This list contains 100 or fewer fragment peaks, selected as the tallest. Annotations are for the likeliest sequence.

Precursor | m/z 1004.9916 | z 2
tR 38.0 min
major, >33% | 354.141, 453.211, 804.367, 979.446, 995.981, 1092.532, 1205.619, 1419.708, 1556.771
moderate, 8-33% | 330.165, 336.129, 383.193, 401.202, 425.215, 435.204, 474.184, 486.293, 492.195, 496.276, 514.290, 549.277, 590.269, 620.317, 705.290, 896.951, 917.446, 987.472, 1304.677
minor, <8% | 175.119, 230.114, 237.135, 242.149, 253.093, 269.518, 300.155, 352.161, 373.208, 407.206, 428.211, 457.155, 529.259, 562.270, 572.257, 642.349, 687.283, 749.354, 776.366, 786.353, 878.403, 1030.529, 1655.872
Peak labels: 175.119 y1 +R | 549.277 y4 +PNY | 620.317 y5 +A | 749.354 y6 +E | 878.403 y7 +E | 979.446 y8 +T | 1092.532 y9 +I | 1205.619 y10 +I | 1304.677 y11 +V | 1419.708 y12 +D | 1556.771 y13 +H | 896.951 y15^2 +HV | 354.141 b3 +ESH | 453.211 b4 +V | 590.269 b5 +H | 705.290 b6 +D | 804.367 b7 +V | 917.446 b8 +I | 1030.529 b9 +I | 336.129 b3-H2O | 435.204 b4-H2O | 572.257 b5-H2O | 687.283 b6-H2O | 786.353 b7-H2O | 425.215 a4 | 562.270 a5 | 776.366 a7 | 995.981 precursor-H2O^2 | 237.135 internal HV | 253.093 internal HD | 352.161 internal VHD
Top candidate: ESHVHDVIITEEAPNYR
ID confidence: high
Next best: none in contention
Modified residues: none; Theoretical neutral mass: 2007.9650 Da; Mass error: +1.8 ppm; Backbone bonds with an ion: 13 of 16; Protein match: Inosine-5'-monophosphate dehydrogenase (guaB, Q1D5W4); Organism: Myxococcus xanthus

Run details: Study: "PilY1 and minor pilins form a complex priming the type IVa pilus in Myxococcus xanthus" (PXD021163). Species: Myxococcus xanthus DK 1622. Sample details: strain: DK1622 derivative. Proteins were subjected to digestion with trypsin. The mass spectrometer was Q Exactive.